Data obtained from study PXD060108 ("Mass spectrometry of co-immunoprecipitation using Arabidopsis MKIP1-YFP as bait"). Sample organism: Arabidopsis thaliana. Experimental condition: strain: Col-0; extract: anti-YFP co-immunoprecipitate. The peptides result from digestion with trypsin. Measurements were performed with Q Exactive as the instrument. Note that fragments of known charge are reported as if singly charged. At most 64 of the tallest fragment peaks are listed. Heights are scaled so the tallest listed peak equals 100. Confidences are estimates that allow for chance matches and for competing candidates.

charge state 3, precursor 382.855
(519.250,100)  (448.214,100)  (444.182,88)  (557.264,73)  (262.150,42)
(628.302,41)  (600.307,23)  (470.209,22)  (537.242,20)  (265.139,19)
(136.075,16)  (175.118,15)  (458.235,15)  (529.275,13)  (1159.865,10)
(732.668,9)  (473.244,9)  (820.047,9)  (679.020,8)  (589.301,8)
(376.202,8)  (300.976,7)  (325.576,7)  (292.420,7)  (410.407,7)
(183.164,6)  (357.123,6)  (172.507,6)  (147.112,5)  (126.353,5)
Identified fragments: y_1 (175.118), y_2 (262.150), y_4 (448.214), y_5 (519.250), b_4 (444.182), b_5 (557.264), b_6 (628.302), a_5 (529.275), a_6 (600.307)
Interpretation: GRDDLAAGESR 0.99
PTMs: none
Formula: C44H75N17O19
Monoisotopic mass: 1145.5425 Da
Bonds covered: 6 of 10
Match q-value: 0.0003
Stretches of unproven order: G1-D4, G8-E9